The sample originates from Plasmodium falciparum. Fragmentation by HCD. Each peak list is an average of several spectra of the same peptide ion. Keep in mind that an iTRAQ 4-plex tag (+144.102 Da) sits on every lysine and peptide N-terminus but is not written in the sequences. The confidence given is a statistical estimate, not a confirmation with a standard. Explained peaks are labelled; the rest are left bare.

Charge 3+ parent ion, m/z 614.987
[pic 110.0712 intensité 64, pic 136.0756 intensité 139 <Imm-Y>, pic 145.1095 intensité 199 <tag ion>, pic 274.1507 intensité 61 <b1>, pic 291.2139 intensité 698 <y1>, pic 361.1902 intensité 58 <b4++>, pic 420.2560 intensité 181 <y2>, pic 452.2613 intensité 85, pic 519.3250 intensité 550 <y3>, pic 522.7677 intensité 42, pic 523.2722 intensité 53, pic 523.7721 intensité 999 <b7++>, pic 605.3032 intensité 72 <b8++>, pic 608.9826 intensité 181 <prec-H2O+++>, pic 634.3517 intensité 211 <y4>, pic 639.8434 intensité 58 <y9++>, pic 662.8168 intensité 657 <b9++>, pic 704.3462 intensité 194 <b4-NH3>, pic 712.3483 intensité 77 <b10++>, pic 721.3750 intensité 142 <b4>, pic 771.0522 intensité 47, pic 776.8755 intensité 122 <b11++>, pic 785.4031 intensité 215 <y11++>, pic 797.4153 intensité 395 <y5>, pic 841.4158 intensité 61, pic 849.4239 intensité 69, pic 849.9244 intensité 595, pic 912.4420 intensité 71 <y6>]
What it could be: {"EQYRPIDYDVEK": "secure"}
Calculated monoisotopic mass: 1841.9403 Da
Explained intensity: 84%
Bond coverage: 9 of 11